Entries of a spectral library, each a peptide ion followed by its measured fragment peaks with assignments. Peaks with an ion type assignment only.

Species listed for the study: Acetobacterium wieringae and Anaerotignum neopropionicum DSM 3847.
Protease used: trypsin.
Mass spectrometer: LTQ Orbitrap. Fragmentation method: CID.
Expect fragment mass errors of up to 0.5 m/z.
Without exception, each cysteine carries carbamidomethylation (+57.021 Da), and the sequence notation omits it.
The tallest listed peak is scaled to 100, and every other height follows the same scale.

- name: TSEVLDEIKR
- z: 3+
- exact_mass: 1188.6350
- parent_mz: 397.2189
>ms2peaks
189.0,9 (b2)
208.7,3 (y3²⁺)
273.2,3 (y4²⁺)
300.1,4 (b3-H2O)
387.4,13 (y6²⁺)
391.5,5 (precursor-H2O³⁺)
437.0,21 (y7²⁺)
492.5,21 (y8-H2O²⁺)
501.5,100 (y8²⁺)
536.1,6 (y9-H2O²⁺)
544.8,25 (y9²⁺)
545.5,7 (y4)
660.5,1 (y5)
773.6,2 (y6)
Posterior probability: 99%